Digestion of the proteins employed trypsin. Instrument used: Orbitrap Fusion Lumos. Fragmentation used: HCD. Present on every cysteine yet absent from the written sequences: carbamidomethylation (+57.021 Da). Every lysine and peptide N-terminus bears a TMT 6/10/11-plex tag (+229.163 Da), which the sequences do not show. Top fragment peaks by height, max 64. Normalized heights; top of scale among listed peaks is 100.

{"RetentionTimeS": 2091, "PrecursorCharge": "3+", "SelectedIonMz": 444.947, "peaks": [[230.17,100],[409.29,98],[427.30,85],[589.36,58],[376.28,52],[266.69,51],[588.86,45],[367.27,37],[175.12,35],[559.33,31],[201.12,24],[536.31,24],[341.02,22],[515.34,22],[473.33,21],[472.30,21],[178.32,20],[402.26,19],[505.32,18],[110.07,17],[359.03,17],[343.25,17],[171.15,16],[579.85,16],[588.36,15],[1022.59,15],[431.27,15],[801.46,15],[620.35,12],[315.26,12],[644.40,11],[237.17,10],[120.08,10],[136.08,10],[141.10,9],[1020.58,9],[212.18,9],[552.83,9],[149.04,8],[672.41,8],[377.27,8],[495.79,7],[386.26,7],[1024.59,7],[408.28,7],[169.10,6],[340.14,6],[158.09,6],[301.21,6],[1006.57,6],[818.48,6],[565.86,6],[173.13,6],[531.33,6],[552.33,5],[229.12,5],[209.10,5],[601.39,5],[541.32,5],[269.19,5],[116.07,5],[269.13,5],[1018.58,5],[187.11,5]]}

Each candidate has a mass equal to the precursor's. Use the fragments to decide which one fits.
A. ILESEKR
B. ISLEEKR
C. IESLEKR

Answer: C (IESLEKR).

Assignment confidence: 0.95
Interpreted peaks: [(158.09, "y1-NH3+"), (175.12, "y1+"), (230.17, "cleaved tag"), (266.69, "y2++"), (315.26, "a1+"), (343.25, "b1+"), (431.27, "y5++"), (472.30, "b2+"), (495.79, "y6++"), (515.34, "y2-NH3+"), (531.33, "a3+"), (541.32, "b3-H2O+"), (559.33, "b3+"), (579.85, "b6++"), (644.40, "y3-NH3+"), (672.41, "b4+"), (801.46, "b5+")]